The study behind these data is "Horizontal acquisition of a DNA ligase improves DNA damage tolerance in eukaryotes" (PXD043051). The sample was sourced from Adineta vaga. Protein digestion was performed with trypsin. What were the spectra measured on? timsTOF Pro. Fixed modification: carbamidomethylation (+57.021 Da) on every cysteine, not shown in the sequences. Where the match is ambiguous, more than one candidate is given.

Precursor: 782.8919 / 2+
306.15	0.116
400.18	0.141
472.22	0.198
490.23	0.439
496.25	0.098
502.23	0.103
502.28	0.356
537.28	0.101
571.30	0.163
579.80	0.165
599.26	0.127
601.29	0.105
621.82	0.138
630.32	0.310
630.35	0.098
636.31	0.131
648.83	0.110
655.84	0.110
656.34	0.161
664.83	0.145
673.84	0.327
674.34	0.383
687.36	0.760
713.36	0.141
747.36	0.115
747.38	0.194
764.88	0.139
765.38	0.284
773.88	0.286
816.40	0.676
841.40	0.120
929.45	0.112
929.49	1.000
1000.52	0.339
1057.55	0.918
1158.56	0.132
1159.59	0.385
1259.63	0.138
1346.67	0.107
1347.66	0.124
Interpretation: AFSTTGALEGQHFAK - secure
Monoisotopic mass: 1563.7682 Da | Intensity explained: 73% | Cleavages seen: 11 of 14 | Observed mass: 1563.769 Da | Stretches of unproven order: H12-K15
Ions assigned:
306.15  b3
400.18  y7-NH3++
490.23  b5-H2O
502.28  y4
579.80  y11++
621.82  y12-NH3++
630.32  y12++
630.35  y5
636.31  b7
664.83  y13-H2O++
673.84  y13++
674.34  y13++ isotope
687.36  y6
747.38  y14++
773.88  precursor-H2O++
816.40  y7
929.49  y8
1000.52  y9
1057.55  y10
1259.63  y12
1346.67  y13
1347.66  y13 isotope